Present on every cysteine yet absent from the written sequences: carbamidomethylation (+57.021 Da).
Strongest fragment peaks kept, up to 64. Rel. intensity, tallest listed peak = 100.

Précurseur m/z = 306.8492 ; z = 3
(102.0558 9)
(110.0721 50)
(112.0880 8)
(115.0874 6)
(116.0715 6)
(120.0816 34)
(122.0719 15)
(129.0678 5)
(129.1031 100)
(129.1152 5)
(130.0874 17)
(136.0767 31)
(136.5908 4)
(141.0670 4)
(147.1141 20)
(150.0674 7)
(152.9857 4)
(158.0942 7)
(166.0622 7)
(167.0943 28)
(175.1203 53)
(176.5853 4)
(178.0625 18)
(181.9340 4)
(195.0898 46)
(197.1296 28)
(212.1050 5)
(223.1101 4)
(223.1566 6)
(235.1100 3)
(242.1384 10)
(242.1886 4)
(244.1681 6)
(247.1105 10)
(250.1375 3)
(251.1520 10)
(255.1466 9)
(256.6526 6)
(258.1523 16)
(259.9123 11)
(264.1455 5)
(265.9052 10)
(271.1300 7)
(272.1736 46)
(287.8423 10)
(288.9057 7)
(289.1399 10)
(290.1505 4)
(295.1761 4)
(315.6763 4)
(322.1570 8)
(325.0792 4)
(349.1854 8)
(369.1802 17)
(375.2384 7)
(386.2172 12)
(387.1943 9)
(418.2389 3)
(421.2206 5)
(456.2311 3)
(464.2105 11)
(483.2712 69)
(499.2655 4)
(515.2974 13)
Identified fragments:
y4	483.27
y1	175.12
imm. H	110.07
y2	272.17
b2	195.09
a2	167.09
y3	386.22
y4++	242.14
y7+++	287.84
y2-NH3	255.15
imm. R-NH3	112.09
y1-NH3	158.09
imm. R	129.12
b6-NH3++	315.68
y2++	136.59
Top hit: GHLKPNPR
Est. probability: 99%
Modified residues: none
Share of listed intensity explained: 40%
Backbone bonds with an ion: 6 of 7
Protein match: Ociad protein isoform 1 (100101168, Q1HPZ1)
Precursor neutral mass: 917.526 Da
Residues whose order the peaks leave open: L3-K4

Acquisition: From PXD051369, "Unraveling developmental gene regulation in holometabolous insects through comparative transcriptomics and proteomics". Sample origin: Bombyx mori. Sample details: material: whole animal; time: egg, freshly laid (white); stage: egg. The digest was prepared with trypsin. Precursors were fragmented using HCD; instrument: Orbitrap Exploris 480.